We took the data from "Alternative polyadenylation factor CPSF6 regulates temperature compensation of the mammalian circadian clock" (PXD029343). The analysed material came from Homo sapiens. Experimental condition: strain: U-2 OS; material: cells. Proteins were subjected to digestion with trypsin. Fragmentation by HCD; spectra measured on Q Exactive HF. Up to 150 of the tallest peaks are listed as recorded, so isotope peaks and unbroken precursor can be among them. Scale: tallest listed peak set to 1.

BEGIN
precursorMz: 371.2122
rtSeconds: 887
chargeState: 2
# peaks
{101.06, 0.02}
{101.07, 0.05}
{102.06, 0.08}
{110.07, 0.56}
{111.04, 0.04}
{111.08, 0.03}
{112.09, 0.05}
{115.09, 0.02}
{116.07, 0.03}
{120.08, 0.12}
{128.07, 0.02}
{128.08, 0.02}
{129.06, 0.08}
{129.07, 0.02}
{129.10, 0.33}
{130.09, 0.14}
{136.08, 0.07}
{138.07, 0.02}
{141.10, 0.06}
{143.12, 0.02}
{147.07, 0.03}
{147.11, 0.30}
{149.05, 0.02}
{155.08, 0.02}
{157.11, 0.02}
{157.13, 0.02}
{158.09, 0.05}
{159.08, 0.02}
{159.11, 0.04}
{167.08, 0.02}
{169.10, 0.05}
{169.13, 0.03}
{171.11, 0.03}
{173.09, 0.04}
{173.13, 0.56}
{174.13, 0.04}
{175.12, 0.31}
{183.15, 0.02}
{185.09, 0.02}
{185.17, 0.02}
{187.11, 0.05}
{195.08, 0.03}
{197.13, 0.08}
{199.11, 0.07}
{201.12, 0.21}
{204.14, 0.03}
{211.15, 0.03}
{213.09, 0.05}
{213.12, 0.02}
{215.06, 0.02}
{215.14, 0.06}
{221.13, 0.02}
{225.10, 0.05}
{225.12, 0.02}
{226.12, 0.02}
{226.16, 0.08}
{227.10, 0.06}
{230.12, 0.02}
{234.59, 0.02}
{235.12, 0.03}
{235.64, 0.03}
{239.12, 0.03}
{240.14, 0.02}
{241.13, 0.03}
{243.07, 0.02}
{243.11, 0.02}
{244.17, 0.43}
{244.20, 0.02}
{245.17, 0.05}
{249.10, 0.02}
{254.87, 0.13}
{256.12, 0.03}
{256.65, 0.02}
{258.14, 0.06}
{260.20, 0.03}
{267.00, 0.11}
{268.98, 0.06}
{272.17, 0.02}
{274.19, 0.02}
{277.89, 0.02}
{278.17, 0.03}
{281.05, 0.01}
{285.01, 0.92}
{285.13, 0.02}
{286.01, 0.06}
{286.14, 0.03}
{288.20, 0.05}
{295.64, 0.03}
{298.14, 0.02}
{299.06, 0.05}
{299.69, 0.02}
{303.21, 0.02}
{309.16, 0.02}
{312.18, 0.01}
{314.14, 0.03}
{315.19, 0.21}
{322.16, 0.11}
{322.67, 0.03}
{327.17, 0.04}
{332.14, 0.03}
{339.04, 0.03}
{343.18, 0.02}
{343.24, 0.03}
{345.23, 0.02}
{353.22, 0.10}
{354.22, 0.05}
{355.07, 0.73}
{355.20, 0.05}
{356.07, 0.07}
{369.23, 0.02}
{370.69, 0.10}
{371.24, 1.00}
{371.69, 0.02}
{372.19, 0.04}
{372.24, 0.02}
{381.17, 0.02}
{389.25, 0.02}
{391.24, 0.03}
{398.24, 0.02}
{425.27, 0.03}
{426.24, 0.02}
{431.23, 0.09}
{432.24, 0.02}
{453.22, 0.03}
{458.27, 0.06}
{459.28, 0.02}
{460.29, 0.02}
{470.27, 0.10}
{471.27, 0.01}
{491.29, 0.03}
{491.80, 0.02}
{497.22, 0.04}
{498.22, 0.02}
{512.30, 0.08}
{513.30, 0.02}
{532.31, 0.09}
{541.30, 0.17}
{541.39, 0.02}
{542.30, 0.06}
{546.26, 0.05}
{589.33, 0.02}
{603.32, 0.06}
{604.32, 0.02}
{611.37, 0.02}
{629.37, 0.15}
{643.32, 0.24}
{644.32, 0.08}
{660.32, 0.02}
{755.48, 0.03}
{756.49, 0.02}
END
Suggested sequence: SLAPEPK
Est. probability: 0.80
Peak annotations:
m/z 147.11: y1 +K
m/z 244.17: y2 +P
m/z 470.27: y4 +PE
m/z 235.64: y4²⁺
m/z 541.30: y5 +A
m/z 201.12: b2 +SL
m/z 129.10: y1-H2O
m/z 130.09: y1-NH3
m/z 226.16: y2-H2O
m/z 355.20: y3-H2O
m/z 173.13: a2
m/z 102.06: immonium E
m/z 174.13: a2 isotope
m/z 245.17: y2 isotope
m/z 471.27: y4 isotope
m/z 542.30: y5 isotope